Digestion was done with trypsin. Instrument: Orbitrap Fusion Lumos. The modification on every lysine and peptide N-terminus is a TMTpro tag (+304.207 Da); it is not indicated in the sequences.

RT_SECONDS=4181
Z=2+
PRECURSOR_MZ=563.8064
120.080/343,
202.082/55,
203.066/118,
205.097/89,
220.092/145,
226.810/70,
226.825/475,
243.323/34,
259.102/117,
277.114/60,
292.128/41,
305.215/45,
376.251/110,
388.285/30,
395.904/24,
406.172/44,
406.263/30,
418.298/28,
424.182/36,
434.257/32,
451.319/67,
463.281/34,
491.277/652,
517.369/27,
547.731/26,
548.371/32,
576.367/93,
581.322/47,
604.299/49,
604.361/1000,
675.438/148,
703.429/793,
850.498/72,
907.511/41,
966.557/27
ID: ADLVFGSN
How sure: high, 99%
PTMs: only the fixed ones
Calculated monoisotopic mass: 1125.5991 Da
Mass error: -0.7 ppm
Bond coverage: 6 of 7
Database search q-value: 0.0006
Measured neutral mass: 1125.598 Da
Termini: one end was not made by the enzyme
Residues the ladder does not order: S7-N8
Explained peaks:
mz,ion
120.080,Imm-F
202.082,y2-H2O
203.066,y2-NH3
205.097,int. FG
220.092,y2
259.102,y3-H2O
277.114,y3
292.128,int. FGS
305.215,whole tag
376.251,b1
406.172,y4-H2O
424.182,y4
463.281,a2
491.277,b2
576.367,a3
604.361,b3
675.438,a4
703.429,b4
850.498,b5
907.511,b6